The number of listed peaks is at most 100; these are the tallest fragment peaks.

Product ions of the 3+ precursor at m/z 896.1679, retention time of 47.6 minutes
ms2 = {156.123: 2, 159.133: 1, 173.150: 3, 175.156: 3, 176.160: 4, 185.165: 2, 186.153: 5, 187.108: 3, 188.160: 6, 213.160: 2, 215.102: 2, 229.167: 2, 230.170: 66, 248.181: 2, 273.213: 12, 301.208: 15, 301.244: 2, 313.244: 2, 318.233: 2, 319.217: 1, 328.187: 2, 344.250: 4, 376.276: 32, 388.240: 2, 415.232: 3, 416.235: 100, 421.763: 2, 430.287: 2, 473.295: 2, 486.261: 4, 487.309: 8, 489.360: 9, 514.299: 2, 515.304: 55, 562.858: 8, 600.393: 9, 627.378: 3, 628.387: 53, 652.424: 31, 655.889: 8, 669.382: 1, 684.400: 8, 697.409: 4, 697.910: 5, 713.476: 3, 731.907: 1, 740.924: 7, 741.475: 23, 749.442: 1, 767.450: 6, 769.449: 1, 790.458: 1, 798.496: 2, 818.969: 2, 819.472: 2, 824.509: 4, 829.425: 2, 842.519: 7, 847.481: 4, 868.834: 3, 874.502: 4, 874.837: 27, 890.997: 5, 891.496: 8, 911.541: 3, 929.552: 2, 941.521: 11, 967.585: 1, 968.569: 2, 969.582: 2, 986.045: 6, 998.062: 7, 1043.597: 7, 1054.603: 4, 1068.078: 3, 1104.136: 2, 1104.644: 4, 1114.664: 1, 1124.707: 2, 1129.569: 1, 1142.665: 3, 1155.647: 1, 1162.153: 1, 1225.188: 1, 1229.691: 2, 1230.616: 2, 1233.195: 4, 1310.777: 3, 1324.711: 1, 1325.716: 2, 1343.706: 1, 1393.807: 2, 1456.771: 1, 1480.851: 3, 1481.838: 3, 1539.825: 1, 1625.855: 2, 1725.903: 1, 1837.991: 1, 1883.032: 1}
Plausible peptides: {"(tmt)-ADVIITSGGVSM(ox)GEK(tmt)DYLK(tmt)": "99%"}
Modifications: a TMT 6/10/11-plex tag on the N-terminus, oxidation on M12, a TMT 6/10/11-plex tag on K15 and a TMT 6/10/11-plex tag on K19; Calculated mass: 2685.4868 Da; Error: -1.8 ppm; Matched intensity: 74%; Source protein: Gephyrin (Gphn, Q8BUV3); Location: 598-616; Protein's organism: Mus musculus; Measured neutral mass: 2685.482 Da; Stretches of unproven order: none
Ion assignments:
185.165: int. VI-CO
187.108: int. VS
213.160: int. VI
215.102: int. DV
230.170: tag ion
273.213: a(1)
301.208: b(1)
328.187: int. DVI
376.276: y(1)
388.240: a(2)
416.235: b(2)
473.295: int. K(tmt)D
487.309: a(3)
489.360: y(2)
515.304: b(3)
562.858: y(5)²⁺
600.393: a(4)
627.378: y(6)²⁺
628.387: b(4)
652.424: y(3)
655.889: y(7)²⁺
713.476: a(5)
741.475: b(5)
749.442: y(4)-H2O
767.450: y(4)
824.509: b(6)-H2O
842.519: b(6)
874.837: precursor-CH4SO³⁺
911.541: b(7)-H2O
929.552: b(7)
968.569: b(8)-H2O
1043.597: b(9)
1114.664: a(10)
1124.707: y(5)
1142.665: b(10)
1229.691: b(11)
1310.777: y(7)
1393.807: y(8)-CH4SO
1480.851: y(9)-CH4SO

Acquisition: The sample derives from Mus musculus. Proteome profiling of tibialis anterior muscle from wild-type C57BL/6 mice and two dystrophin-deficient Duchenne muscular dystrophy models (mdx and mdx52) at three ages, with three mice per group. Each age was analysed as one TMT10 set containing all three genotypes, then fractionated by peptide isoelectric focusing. Sample details: strain: C57BL/6 background; material: tibialis anterior muscle; health: mixed: healthy and Duchenne muscular dystrophy models; time: 16 weeks of age; multiplexed genotypes: wild type, mdx, mdx52 (3 mice each); fraction: IEF fraction 51. Protein cleavage by trypsin. Fragmentation by HCD; spectra measured on Q Exactive.